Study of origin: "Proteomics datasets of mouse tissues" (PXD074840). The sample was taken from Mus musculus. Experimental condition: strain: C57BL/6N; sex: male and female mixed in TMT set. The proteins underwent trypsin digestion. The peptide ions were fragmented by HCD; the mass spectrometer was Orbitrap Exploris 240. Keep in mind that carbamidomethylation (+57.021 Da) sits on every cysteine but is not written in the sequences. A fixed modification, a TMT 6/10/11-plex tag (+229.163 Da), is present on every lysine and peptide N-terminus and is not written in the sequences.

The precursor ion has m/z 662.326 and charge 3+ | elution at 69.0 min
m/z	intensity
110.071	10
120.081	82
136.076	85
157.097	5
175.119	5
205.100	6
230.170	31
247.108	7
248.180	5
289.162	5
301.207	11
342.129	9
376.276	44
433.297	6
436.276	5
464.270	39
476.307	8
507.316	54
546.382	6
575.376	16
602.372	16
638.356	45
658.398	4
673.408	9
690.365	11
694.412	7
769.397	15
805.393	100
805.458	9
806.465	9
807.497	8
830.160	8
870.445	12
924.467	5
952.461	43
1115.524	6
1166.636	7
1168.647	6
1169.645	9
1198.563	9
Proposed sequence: AYPEDFYTMMMK
Confidence: 99%
Chemical formula: C85[13C]8H139N15[15N]2O24S3
Matched intensity: 78%
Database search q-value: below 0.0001
Protein match: Peroxisomal sarcosine oxidase (Pipox, Q9D826)
Taxon: Mus musculus
Neutral mass: 1983.956 Da
Residues the ladder does not order: P3-E4
Fragment matches:
mz,ion
120.08,Imm-F
136.08,Imm-Y
230.17,tag ion
301.21,b1
342.13,int PED
376.28,y1
436.28,a2
464.27,b2
507.32,y2
638.36,y3
690.37,b4
769.40,y4
805.39,b5
870.45,y5
924.47,a6
952.46,b6
1115.52,b7
1198.56,b8-H2O